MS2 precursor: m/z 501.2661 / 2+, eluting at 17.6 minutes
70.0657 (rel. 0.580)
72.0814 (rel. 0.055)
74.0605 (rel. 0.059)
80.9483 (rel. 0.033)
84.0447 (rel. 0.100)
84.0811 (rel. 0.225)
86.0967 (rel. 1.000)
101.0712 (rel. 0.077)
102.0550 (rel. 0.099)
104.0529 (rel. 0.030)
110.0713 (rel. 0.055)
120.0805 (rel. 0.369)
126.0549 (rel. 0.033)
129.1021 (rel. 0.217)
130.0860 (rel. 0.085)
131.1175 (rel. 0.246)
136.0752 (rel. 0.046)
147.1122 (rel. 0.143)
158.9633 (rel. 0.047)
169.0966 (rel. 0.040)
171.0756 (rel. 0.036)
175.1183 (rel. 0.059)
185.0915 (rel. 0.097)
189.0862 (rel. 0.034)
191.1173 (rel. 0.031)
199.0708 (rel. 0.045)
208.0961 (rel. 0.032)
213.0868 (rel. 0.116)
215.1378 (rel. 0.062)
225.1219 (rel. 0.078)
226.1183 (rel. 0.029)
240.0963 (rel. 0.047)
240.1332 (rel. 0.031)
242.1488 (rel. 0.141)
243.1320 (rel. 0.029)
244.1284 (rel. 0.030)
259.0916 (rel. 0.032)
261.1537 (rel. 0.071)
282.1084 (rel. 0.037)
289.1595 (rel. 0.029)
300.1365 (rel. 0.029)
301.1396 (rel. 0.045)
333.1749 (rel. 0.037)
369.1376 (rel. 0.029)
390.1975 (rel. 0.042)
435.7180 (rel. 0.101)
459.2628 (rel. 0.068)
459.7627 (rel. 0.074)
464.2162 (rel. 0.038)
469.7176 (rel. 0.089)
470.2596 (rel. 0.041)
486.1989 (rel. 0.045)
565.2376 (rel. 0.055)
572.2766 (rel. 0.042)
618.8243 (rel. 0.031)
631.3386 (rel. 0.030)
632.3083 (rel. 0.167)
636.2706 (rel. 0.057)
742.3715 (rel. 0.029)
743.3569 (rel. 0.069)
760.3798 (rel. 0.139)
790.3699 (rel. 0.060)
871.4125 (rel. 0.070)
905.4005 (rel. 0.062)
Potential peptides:
#1 QLQELENK, 0.50
#2 IQELQNEK, 0.15
#3 QLEGAEINK, 0.15
Precursor neutral mass: 1000.518 Da
Labelled peaks for the leading candidate:
70.0657 (rel. 0.580) (?)
72.0814 (rel. 0.055) (?)
74.0605 (rel. 0.059) (?)
80.9483 (rel. 0.033) (?)
84.0447 (rel. 0.100) (imm(E-18))
84.0811 (rel. 0.225) (imm(K-17))
86.0967 (rel. 1.000) (imm(L/I))
101.0712 (rel. 0.077) (a1)
102.0550 (rel. 0.099) (imm(E))
104.0529 (rel. 0.030) (?)
110.0713 (rel. 0.055) (?)
120.0805 (rel. 0.369) (?)
126.0549 (rel. 0.033) (?)
129.1021 (rel. 0.217) (y1-18)
130.0860 (rel. 0.085) (y1-17)
131.1175 (rel. 0.246) (?)
136.0752 (rel. 0.046) (?)
147.1122 (rel. 0.143) (y1)
158.9633 (rel. 0.047) (?)
169.0966 (rel. 0.040) (?)
171.0756 (rel. 0.036) (?)
175.1183 (rel. 0.059) (?)
185.0915 (rel. 0.097) (?)
189.0862 (rel. 0.034) (?)
191.1173 (rel. 0.031) (?)
199.0708 (rel. 0.045) (?)
208.0961 (rel. 0.032) (?)
213.0868 (rel. 0.116) (?)
215.1378 (rel. 0.062) (?)
225.1219 (rel. 0.078) (b2-17)
226.1183 (rel. 0.029) (?)
240.0963 (rel. 0.047) (?)
240.1332 (rel. 0.031) (?)
242.1488 (rel. 0.141) (b2)
243.1320 (rel. 0.029) (?)
244.1284 (rel. 0.030) (y2-17)
259.0916 (rel. 0.032) (?)
261.1537 (rel. 0.071) (y2)
282.1084 (rel. 0.037) (?)
289.1595 (rel. 0.029) (?)
300.1365 (rel. 0.029) (?)
301.1396 (rel. 0.045) (?)
333.1749 (rel. 0.037) (?)
369.1376 (rel. 0.029) (?)
390.1975 (rel. 0.042) (y3)
435.7180 (rel. 0.101) (?)
459.2628 (rel. 0.068) (?)
459.7627 (rel. 0.074) (?)
464.2162 (rel. 0.038) (?)
469.7176 (rel. 0.089) (?)
470.2596 (rel. 0.041) (?)
486.1989 (rel. 0.045) (?)
565.2376 (rel. 0.055) (?)
572.2766 (rel. 0.042) (?)
618.8243 (rel. 0.031) (?)
631.3386 (rel. 0.030) (?)
632.3083 (rel. 0.167) (?)
636.2706 (rel. 0.057) (?)
742.3715 (rel. 0.029) (y6-18)
743.3569 (rel. 0.069) (y6-17)
760.3798 (rel. 0.139) (y6)
790.3699 (rel. 0.060) (?)
871.4125 (rel. 0.070) (?)
905.4005 (rel. 0.062) (?)

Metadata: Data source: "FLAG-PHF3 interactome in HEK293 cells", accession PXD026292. Source organism: Homo sapiens. The sample: strain: HEK293T; material: cells (anti-FLAG immunoprecipitate); treatment: empty vector control; time: 48 h after transfection; extract: glycine eluate, trypsin digest. The digesting enzyme was trypsin. Which instrument and fragmentation? Q Exactive and HCD.